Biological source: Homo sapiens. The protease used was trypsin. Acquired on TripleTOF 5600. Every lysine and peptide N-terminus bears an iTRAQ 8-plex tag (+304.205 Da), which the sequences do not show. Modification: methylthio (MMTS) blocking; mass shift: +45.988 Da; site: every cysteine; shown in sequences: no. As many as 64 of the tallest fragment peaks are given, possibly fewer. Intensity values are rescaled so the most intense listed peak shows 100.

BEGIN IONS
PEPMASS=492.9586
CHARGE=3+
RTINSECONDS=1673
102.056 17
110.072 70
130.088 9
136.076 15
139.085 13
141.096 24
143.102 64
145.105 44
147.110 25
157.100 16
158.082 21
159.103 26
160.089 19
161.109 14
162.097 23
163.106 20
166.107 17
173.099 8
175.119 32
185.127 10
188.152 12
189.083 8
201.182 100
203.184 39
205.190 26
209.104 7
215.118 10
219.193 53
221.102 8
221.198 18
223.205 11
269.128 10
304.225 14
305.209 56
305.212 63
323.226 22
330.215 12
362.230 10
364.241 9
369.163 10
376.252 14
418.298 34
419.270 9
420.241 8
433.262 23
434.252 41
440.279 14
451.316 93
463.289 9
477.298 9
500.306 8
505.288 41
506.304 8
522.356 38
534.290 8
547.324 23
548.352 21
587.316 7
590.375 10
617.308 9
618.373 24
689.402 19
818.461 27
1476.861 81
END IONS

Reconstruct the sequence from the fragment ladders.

The neutral mass is 1475.854 Da for the 3+ precursor at m/z 492.9586.

The b ions, taken from the N-terminus, build up from a proton (1.007):
b1 434.252: +433.245 = E with the terminal +304.21
b2 505.288: +71.036 = A
b3 618.373: +113.085 = L/I
b4 689.402: +71.029 = A
b5 818.461: +129.059 = E
Remainder from the last b ion to MH+ minus water: 640.39 = residues left unassigned

That gives EALAE[640.39]; these steps do not settle the rest. I and L are not distinguished.

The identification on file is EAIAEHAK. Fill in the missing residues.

HAK[+304.2054] weighs 640.396, for the gap of 640.39.
The peptide's calculated mass is 1475.856 Da.

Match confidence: 99%
Identified fragments: 451.316 -> y(1) +K; 522.356 -> y(2) +A; 330.215 -> y(3)++ +H; 434.252 -> b(1) +E; 505.288 -> b(2) +A; 618.373 -> b(3) +I; 689.402 -> b(4) +A; 818.461 -> b(5) +E; 477.298 -> a(2); 590.375 -> a(3); 1476.861 -> parent; 110.072 -> H immonium; 305.212 -> tag ion